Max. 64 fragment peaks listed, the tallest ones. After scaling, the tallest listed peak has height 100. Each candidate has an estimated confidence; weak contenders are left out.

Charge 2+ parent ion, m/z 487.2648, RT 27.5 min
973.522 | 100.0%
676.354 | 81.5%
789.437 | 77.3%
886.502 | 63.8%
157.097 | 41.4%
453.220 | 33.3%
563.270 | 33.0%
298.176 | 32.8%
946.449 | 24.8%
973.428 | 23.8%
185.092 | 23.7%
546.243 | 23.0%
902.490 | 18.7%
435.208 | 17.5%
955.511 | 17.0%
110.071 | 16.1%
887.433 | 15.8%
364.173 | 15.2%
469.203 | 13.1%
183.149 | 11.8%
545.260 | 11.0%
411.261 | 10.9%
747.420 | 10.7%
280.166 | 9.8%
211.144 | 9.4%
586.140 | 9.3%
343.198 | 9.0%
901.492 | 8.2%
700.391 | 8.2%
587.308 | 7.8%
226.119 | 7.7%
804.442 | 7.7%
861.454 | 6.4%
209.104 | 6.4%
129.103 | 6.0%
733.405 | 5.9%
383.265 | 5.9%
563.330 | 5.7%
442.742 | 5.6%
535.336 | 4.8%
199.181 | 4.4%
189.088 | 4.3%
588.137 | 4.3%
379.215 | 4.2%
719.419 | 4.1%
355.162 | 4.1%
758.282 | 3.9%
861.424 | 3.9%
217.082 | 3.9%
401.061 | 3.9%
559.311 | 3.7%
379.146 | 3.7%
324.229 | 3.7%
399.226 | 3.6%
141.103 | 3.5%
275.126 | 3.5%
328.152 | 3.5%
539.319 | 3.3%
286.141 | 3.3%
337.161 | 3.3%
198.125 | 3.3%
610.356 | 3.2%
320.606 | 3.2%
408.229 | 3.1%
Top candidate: SPLLQAHHA
How sure: high, 99%
Also possible: n/a
Modifications: none; Share of listed intensity explained: 60%; Bond coverage: 7 of 8; Protein: Adiponectin receptor protein 2 (ADIPOR2, Q86V24); Residues: 79-87; Taxon: Homo sapiens; Observed mass: 972.515 Da; Stretches of unproven order: S1-P2
Peak assignments:
973.522 | 100.0% = parent
676.354 | 81.5% = y6
789.437 | 77.3% = y7
886.502 | 63.8% = ?
157.097 | 41.4% = a2
453.220 | 33.3% = ?
563.270 | 33.0% = y5
298.176 | 32.8% = b3
946.449 | 24.8% = ?
973.428 | 23.8% = ?
185.092 | 23.7% = b2
546.243 | 23.0% = y5-NH3
902.490 | 18.7% = ?
435.208 | 17.5% = y4
955.511 | 17.0% = ?
110.071 | 16.1% = imm(H)
887.433 | 15.8% = ?
364.173 | 15.2% = y3
469.203 | 13.1% = ?
183.149 | 11.8% = PL-CO internal
545.260 | 11.0% = ?
411.261 | 10.9% = b4
747.420 | 10.7% = b7
280.166 | 9.8% = b3-H2O
211.144 | 9.4% = PL internal
586.140 | 9.3% = ?
343.198 | 9.0% = ?
901.492 | 8.2% = ?
700.391 | 8.2% = ?
587.308 | 7.8% = ?
226.119 | 7.7% = ?
804.442 | 7.7% = ?
861.454 | 6.4% = ?
209.104 | 6.4% = y2-H2O
129.103 | 6.0% = ?
733.405 | 5.9% = ?
383.265 | 5.9% = a4
563.330 | 5.7% = ?
442.742 | 5.6% = b8^2
535.336 | 4.8% = ?
199.181 | 4.4% = ?
189.088 | 4.3% = ?
588.137 | 4.3% = ?
379.215 | 4.2% = ?
719.419 | 4.1% = a7
355.162 | 4.1% = ?
758.282 | 3.9% = ?
861.424 | 3.9% = ?
217.082 | 3.9% = ?
401.061 | 3.9% = ?
559.311 | 3.7% = ?
379.146 | 3.7% = ?
324.229 | 3.7% = PLL internal
399.226 | 3.6% = ?
141.103 | 3.5% = ?
275.126 | 3.5% = HH internal
328.152 | 3.5% = ?
539.319 | 3.3% = b5
286.141 | 3.3% = ?
337.161 | 3.3% = QAH internal
198.125 | 3.3% = ?
610.356 | 3.2% = b6
320.606 | 3.2% = ?
408.229 | 3.1% = ?

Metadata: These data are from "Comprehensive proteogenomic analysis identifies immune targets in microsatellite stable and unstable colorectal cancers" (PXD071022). Sample: Homo sapiens. Sample conditions: material: primary tumor tissue (large intestine); clinical group: mucinous adenocarcinoma; extract: HLA class I peptides (W6/32 immunoprecipitation). Take into account that no protease digestion was applied to these peptides. Spectra were acquired on Orbitrap Ascend.